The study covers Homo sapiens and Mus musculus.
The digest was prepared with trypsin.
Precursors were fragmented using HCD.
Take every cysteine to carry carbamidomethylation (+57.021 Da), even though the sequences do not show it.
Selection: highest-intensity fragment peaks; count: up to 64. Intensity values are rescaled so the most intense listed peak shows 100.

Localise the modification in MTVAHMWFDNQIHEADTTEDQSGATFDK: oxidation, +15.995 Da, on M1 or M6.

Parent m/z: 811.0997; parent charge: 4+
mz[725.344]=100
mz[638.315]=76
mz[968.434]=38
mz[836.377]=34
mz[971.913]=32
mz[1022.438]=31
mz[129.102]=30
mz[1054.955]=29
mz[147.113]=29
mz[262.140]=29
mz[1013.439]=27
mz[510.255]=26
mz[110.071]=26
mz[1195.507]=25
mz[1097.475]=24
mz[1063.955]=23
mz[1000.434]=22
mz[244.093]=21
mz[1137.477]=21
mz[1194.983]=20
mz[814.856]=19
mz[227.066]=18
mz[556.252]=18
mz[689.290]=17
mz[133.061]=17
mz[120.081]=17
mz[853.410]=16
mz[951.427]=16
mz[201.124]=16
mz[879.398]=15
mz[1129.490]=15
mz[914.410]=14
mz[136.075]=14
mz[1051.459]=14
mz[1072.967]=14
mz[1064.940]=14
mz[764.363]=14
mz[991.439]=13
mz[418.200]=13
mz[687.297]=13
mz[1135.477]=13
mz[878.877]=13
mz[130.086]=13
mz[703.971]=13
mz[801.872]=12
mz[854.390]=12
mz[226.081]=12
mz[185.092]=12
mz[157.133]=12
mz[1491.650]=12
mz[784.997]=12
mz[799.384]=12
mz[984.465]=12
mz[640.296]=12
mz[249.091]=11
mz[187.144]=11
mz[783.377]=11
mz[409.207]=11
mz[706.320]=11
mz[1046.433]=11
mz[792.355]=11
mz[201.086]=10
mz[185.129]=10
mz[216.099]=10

M1 carries the modification: M(+15.99)TVAHMWFDNQIHEADTTEDQSGATFDK. There is a fit between b2 at 249.091 and b5 at 556.252 and M1, and none between b2 at 249.091 and b5 at 556.252 and M6.

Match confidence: firm
Fragment matches: 110.071 -> imm. H, 120.081 -> imm. F, 129.102 -> y1-H2O, 130.086 -> y1-NH3, 147.113 -> y1, 185.092 -> b2-CH4SO, 201.086 -> int. EA, 201.124 -> int. TV, 216.099 -> int. QS, 244.093 -> int. DQ, 249.091 -> b2, 262.140 -> y2, 409.207 -> y3, 418.200 -> y8-H2O++, 510.255 -> y4, 556.252 -> b5, 638.315 -> y6, 687.297 -> b6, 689.290 -> b11++, 725.344 -> y7, 836.377 -> y8-NH3, 853.410 -> y8, 878.877 -> b14++, 914.410 -> b15++, 968.434 -> y9, 971.913 -> b16++, 1013.439 -> b17-H2O++, 1022.438 -> b17++, 1063.955 -> b18-H2O++, 1072.967 -> b18++, 1097.475 -> y10, 1135.477 -> b9, 1137.477 -> b19++, 1194.983 -> b20++